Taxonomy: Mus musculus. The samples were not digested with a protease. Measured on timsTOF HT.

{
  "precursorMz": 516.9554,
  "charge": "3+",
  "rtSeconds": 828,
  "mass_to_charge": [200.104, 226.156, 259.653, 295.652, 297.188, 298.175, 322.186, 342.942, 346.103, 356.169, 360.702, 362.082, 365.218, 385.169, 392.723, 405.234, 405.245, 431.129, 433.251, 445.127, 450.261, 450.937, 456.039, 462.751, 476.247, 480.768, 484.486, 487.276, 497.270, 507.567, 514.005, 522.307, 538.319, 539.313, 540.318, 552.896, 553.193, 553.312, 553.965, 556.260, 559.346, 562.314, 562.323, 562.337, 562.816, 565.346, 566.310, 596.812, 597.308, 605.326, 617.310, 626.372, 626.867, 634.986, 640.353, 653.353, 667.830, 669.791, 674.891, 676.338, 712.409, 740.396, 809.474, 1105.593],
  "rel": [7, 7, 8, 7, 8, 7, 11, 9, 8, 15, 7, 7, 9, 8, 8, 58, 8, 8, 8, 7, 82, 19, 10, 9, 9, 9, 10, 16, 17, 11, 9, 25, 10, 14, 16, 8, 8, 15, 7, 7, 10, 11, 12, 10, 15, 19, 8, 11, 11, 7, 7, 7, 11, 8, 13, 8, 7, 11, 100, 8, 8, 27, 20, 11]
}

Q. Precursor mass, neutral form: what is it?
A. 1547.844 Da, i.e. (m/z − 1.00728) × 3.

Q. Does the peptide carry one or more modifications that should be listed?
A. No, nothing to report.

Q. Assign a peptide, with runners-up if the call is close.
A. AEPKAKDPFAHLPK
Conf.: 99%

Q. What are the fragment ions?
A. y5 565.35, y6 712.41, y7 809.47, y7^2 405.23, y8^2 462.75, y10^2 562.31, y11^2 626.37, y12^2 674.89, y12^3 450.26, b5 497.27, b7 740.40, b11^2 596.81, b12^2 653.35, y2-18 226.16, y10-18^2 553.31, int. AHL 322.19, int. PKAKD 540.32, int. PFAHL 566.31, y10^2 13C 562.82, b11^2 13C 597.31